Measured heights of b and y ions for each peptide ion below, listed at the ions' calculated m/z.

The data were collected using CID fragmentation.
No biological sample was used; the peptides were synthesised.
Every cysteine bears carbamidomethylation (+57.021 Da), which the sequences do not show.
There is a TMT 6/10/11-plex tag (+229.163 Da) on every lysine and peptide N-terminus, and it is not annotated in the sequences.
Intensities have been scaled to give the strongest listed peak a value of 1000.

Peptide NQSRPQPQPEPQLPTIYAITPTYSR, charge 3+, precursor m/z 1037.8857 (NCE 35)
(472.272, 42) (b2)
(559.304, 125) (b3)
(583.317, 167) (b8²⁺)
(623.315, 250) (y5)
(631.844, 125) (b9²⁺)
(643.343, 83) (y11²⁺)
(696.365, 625) (b10²⁺)
(715.405, 208) (b4)
(724.362, 250) (y6)
(744.891, 208) (b11²⁺)
(748.411, 83) (y13²⁺)
(808.921, 1000) (b12²⁺)
(812.458, 167) (b5)
(837.446, 292) (y7)
(860.967, 167) (y15²⁺)
(865.463, 1000) (b13²⁺)
(908.484, 458) (y8)
(913.989, 250) (b14²⁺)
(925.488, 167) (y16²⁺)
(940.516, 292) (b6)
(964.513, 458) (b15²⁺)
(974.015, 958) (y17²⁺)
(1021.055, 792) (b16²⁺)
(1071.547, 458) (y9)
(1086.570, 167) (y19²⁺)
(1102.587, 417) (b17²⁺)
(1138.105, 542) (b18²⁺)
(1150.600, 83) (y20²⁺)
(1165.628, 208) (b8)
(1184.631, 208) (y10)
(1194.647, 208) (b19²⁺)
(1245.171, 333) (b20²⁺)
(1262.680, 83) (b9)
(1277.177, 42) (y22²⁺)
(1285.679, 125) (y11)
(1293.698, 42) (b21²⁺)
(1320.693, 292) (y23²⁺)
(1382.731, 1000) (y12)
(1384.722, 125) (y24²⁺)
(1391.723, 250) (b10)
(1469.269, 333) (b24²⁺)
(1495.816, 83) (y13)
(1616.834, 125) (b12)
(1720.927, 375) (y15)
(1729.918, 83) (b13)
(1947.022, 83) (y17)

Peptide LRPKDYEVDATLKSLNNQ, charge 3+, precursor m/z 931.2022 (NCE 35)
(343.254, 10) (b1)
(375.162, 20) (y3)
(477.337, 20) (b4²⁺)
(488.246, 20) (y4)
(499.355, 60) (b2)
(534.850, 460) (b5²⁺)
(573.838, 10) (y8²⁺)
(575.278, 10) (y5)
(596.408, 10) (b3)
(616.382, 20) (b6²⁺)
(666.870, 40) (y10²⁺)
(680.903, 240) (b7²⁺)
(716.404, 40) (y11²⁺)
(730.437, 130) (b8²⁺)
(787.951, 730) (b9²⁺)
(823.469, 180) (b10²⁺)
(862.457, 50) (y13²⁺)
(873.993, 200) (b11²⁺)
(919.970, 150) (y14²⁺)
(1045.620, 50) (y7)
(1068.693, 40) (b5)
(1098.599, 10) (y15²⁺)
(1109.164, 260) (b13²⁺)
(1146.668, 90) (y8)
(1152.680, 70) (b14²⁺)
(1209.222, 110) (b15²⁺)
(1217.705, 300) (y9)
(1225.176, 20) (y17²⁺)
(1266.244, 150) (b16²⁺)
(1323.265, 60) (b17²⁺)
(1332.732, 1000) (y10)
(1360.799, 20) (b7)
(1431.800, 30) (y11)
(1560.843, 30) (y12)
(1574.894, 50) (b9)
(1645.931, 10) (b10)
(1723.906, 90) (y13)

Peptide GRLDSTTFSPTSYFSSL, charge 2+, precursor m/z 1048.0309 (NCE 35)
(443.293, 60) (b2)
(453.234, 10) (y4)
(554.303, 30) (b8²⁺)
(556.377, 30) (b3)
(597.819, 90) (b9²⁺)
(616.298, 50) (y5)
(646.346, 50) (b10²⁺)
(671.404, 800) (b4)
(696.870, 170) (b11²⁺)
(703.330, 30) (y6)
(740.386, 320) (b12²⁺)
(758.436, 50) (b5)
(804.377, 70) (y7)
(821.917, 670) (b13²⁺)
(859.484, 70) (b6)
(895.452, 1000) (b14²⁺)
(901.430, 380) (y8)
(904.939, 60) (y16²⁺)
(938.968, 630) (b15²⁺)
(960.531, 380) (b7)
(982.484, 520) (b16²⁺)
(988.462, 190) (y9)
(1107.600, 340) (b8)
(1135.531, 30) (y10)
(1194.632, 400) (b9)
(1236.578, 20) (y11)
(1337.626, 20) (y12)
(1392.732, 100) (b11)
(1424.658, 60) (y13)
(1479.764, 70) (b12)
(1642.827, 100) (b13)
(1652.769, 10) (y15)
(1789.896, 30) (b14)

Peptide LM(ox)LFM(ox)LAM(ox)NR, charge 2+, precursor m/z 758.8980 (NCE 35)
(343.254, 107) (b1)
(436.197, 881) (y3)
(490.290, 71) (b2)
(507.234, 48) (y4)
(587.775, 12) (y9²⁺)
(603.374, 71) (b3)
(620.318, 36) (y5)
(897.478, 48) (b5)
(914.422, 60) (y7)
(1010.562, 60) (b6)
(1027.506, 36) (y8)
(1081.599, 1000) (b7)
(1174.542, 71) (y9)
(1228.634, 24) (b8)
(1342.677, 48) (b9)

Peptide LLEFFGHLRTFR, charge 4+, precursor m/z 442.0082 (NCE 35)
(175.119, 20) (y1)
(231.478, 20) (y5³⁺)
(277.165, 40) (y6³⁺)
(290.172, 20) (y4²⁺)
(296.172, 40) (y7³⁺)
(343.254, 210) (b1)
(345.195, 390) (y8³⁺)
(346.714, 40) (y5²⁺)
(394.217, 850) (y9³⁺)
(415.243, 130) (y6²⁺)
(423.235, 30) (y3)
(443.754, 40) (y7²⁺)
(456.338, 370) (b2)
(517.288, 940) (y8²⁺)
(537.303, 30) (b7²⁺)
(585.381, 720) (b3)
(590.822, 1000) (y9²⁺)
(655.344, 110) (y10²⁺)
(711.886, 20) (y11²⁺)
(732.449, 270) (b4)

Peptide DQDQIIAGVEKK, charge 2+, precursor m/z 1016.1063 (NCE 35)
(345.197, 150) (b1)
(376.276, 140) (y1)
(473.256, 90) (b2)
(545.355, 50) (y6²⁺)
(588.283, 1000) (b3)
(601.897, 80) (y7²⁺)
(658.439, 40) (y8²⁺)
(716.341, 590) (b4)
(722.469, 430) (y9²⁺)
(733.534, 560) (y2)
(779.982, 30) (y10²⁺)
(828.472, 200) (b11²⁺)
(829.425, 750) (b5)
(844.011, 680) (y11²⁺)
(862.576, 430) (y3)
(942.509, 770) (b6)
(961.645, 160) (y4)
(1018.666, 60) (y5)
(1070.568, 180) (b8)
(1089.703, 890) (y6)
(1169.636, 180) (b9)
(1202.787, 660) (y7)
(1298.679, 220) (b10)
(1315.871, 190) (y8)
(1443.930, 500) (y9)
(1558.957, 80) (y10)
(1655.937, 90) (b11)
(1687.015, 100) (y11)

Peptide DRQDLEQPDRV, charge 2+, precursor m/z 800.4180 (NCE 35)
(274.187, 280) (y2)
(345.197, 110) (b1)
(372.188, 10) (y6²⁺)
(389.214, 10) (y3)
(429.238, 10) (b5²⁺)
(486.267, 80) (y4)
(493.759, 20) (b6²⁺)
(501.298, 80) (b2)
(557.788, 50) (b7²⁺)
(606.315, 10) (b8²⁺)
(614.326, 410) (y5)
(628.323, 480) (y10²⁺)
(629.357, 390) (b3)
(663.828, 180) (b9²⁺)
(741.879, 470) (b10²⁺)
(743.368, 90) (y6)
(744.384, 850) (b4)
(856.452, 1000) (y7)
(857.468, 410) (b5)
(971.479, 60) (y8)
(986.510, 510) (b6)
(1099.538, 70) (y9)
(1114.569, 140) (b7)
(1211.622, 10) (b8)
(1255.639, 60) (y10)
(1326.649, 530) (b9)

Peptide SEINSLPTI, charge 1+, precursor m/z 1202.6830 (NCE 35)
(446.245, 50) (b2)
(559.329, 70) (b3)
(673.372, 150) (b4)
(760.404, 370) (b5)
(873.488, 1000) (b6)
(970.541, 30) (b7)
(1071.588, 110) (b8)

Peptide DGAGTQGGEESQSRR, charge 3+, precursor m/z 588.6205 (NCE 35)
(175.119, 80) (y1)
(317.175, 330) (y5²⁺)
(331.220, 10) (y2)
(345.197, 160) (b1)
(381.696, 320) (y6²⁺)
(402.219, 100) (b2)
(418.252, 30) (y3)
(446.218, 30) (y7²⁺)
(473.256, 190) (b3)
(474.728, 90) (y8²⁺)
(503.239, 110) (y9²⁺)
(530.277, 270) (b4)
(546.311, 50) (y4)
(567.268, 220) (y10²⁺)
(617.792, 90) (y11²⁺)
(631.325, 180) (b5)
(633.343, 50) (y5)
(646.303, 60) (y12²⁺)
(681.821, 50) (y13²⁺)
(710.332, 1000) (y14²⁺)
(759.383, 250) (b6)
(762.385, 40) (y6)
(795.371, 600) (b14²⁺)
(816.405, 100) (b7)
(873.426, 100) (b8)
(891.428, 10) (y7)
(1002.469, 190) (b9)
(1005.471, 10) (y9)
(1131.512, 120) (b10)
(1133.529, 20) (y10)
(1218.544, 10) (b11)

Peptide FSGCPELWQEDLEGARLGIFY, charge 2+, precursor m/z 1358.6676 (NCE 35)
(464.271, 29) (b2)
(521.292, 29) (b3)
(681.323, 162) (b4)
(691.851, 15) (y12²⁺)
(755.880, 15) (y13²⁺)
(768.440, 118) (y6)
(778.376, 15) (b5)
(839.477, 59) (y7)
(848.920, 15) (y14²⁺)
(896.499, 427) (y8)
(905.462, 15) (y15²⁺)
(907.418, 221) (b6)
(969.983, 29) (y16²⁺)
(1018.510, 103) (y17²⁺)
(1020.502, 323) (b7)
(1025.542, 103) (y9)
(1053.002, 162) (b16²⁺)
(1098.525, 103) (y18²⁺)
(1127.036, 74) (y19²⁺)
(1138.054, 74) (b18²⁺)
(1138.625, 1000) (y10)
(1170.552, 74) (y20²⁺)
(1194.596, 323) (b19²⁺)
(1206.582, 265) (b8)
(1253.652, 441) (y11)
(1268.131, 265) (b20²⁺)
(1334.640, 206) (b9)
(1382.695, 132) (y12)
(1463.683, 191) (b10)
(1510.754, 235) (y13)
(1578.710, 735) (b11)
(1691.794, 88) (b12)
(1696.833, 265) (y14)
(1809.917, 177) (y15)
(1820.836, 250) (b13)
(1877.858, 44) (b14)
(1938.960, 59) (y16)
(1948.895, 118) (b15)

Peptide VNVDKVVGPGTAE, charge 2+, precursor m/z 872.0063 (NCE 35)
(320.145, 21) (y3)
(329.239, 135) (b1)
(377.167, 177) (y4)
(443.282, 83) (b2)
(474.219, 365) (y5)
(531.241, 417) (y6)
(542.350, 115) (b3)
(543.821, 135) (y9²⁺)
(557.355, 250) (b6²⁺)
(606.889, 885) (b7²⁺)
(630.309, 167) (y7)
(635.400, 365) (b8²⁺)
(650.869, 73) (y11²⁺)
(657.377, 958) (b4)
(707.891, 125) (y12²⁺)
(712.437, 333) (b10²⁺)
(729.378, 135) (y8)
(762.961, 615) (b11²⁺)
(798.480, 1000) (b12²⁺)
(1014.635, 219) (b5)
(1086.636, 865) (y9)
(1113.703, 385) (b6)
(1201.663, 73) (y10)
(1212.772, 896) (b7)
(1269.793, 521) (b8)
(1300.731, 83) (y11)
(1366.846, 812) (b9)
(1414.774, 229) (y12)
(1423.867, 42) (b10)
(1524.915, 10) (b11)

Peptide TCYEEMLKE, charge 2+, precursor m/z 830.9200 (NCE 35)
(331.218, 70) (b1)
(491.249, 80) (b2)
(504.268, 10) (y6²⁺)
(505.318, 200) (y2)
(618.402, 140) (y3)
(654.312, 80) (b3)
(749.443, 250) (y4)
(757.393, 1000) (b8²⁺)
(783.354, 240) (b4)
(878.485, 200) (y5)
(912.397, 270) (b5)
(1007.528, 130) (y6)
(1043.438, 220) (b6)
(1156.522, 180) (b7)
(1170.591, 120) (y7)
(1330.622, 120) (y8)

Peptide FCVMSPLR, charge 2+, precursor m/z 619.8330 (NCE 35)
(175.119, 50) (y1)
(236.648, 10) (y4²⁺)
(377.239, 230) (b1)
(385.256, 110) (y3)
(472.288, 150) (y4)
(537.269, 320) (b2)
(603.328, 210) (y5)
(636.338, 450) (b3)
(702.397, 180) (y6)
(767.378, 570) (b4)
(854.410, 1000) (b5)
(862.427, 590) (y7)
(951.463, 30) (b6)
(1064.547, 430) (b7)